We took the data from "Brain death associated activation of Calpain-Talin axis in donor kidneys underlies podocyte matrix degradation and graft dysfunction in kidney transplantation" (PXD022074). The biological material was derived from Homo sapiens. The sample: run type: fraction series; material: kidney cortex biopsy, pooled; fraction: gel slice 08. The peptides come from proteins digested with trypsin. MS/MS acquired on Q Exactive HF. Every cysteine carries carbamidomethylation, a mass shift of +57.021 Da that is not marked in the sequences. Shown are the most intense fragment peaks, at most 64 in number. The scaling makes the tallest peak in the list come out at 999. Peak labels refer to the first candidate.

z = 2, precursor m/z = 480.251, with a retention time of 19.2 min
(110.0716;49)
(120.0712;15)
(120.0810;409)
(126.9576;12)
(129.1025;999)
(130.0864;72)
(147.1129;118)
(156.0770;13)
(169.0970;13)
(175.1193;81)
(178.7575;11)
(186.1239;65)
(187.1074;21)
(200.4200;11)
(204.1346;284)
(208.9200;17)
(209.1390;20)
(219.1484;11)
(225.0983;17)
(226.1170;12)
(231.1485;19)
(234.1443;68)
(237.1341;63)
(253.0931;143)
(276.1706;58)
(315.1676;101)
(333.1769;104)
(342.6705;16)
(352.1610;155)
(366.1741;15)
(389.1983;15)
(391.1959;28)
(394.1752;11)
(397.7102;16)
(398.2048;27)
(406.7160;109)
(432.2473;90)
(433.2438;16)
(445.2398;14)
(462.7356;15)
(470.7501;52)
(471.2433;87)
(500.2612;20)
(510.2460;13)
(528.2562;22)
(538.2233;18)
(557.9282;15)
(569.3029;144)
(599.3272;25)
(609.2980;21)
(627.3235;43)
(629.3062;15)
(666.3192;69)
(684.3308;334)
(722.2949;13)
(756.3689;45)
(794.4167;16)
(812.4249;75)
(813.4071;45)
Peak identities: 129.1025 = y1-H2O, 120.0810 = imm F, 684.3308 = y6, 204.1346 = y2, 352.1610 = internal-DHV, 569.3029 = y5, 253.0931 = internal-DH, 147.1129 = y1, 406.7160 = y7++, 333.1769 = y3, 315.1676 = y3-H2O, 432.2473 = y4, 471.2433 = precursor-H2O++, 812.4249 = y7, 130.0864 = y1-NH3, 666.3192 = y6-H2O, 186.1239 = y2-H2O, 237.1341 = internal-HV, 276.1706 = b2, 110.0716 = imm H, 756.3689 = b6, 627.3235 = b5, 391.1959 = b3, 398.2048 = y7-NH3++, 599.3272 = a5, 528.2562 = b4, 187.1074 = y2-NH3, 209.1390 = internal-HV-CO, 500.2612 = a4, 225.0983 = internal-DH-CO, 794.4167 = y7-H2O, 397.7102 = y7-H2O++, 342.6705 = y6++, 366.1741 = internal-HVE, 510.2460 = b4-H2O
Best candidate: FKDHVEGK
Probability correct: 99%
Next best: none in contention
PTMs: none; Theoretical neutral mass: 958.4872 Da; Explained intensity: 88%; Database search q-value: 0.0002; Protein: Puromycin-sensitive aminopeptidase (NPEPPS, P55786)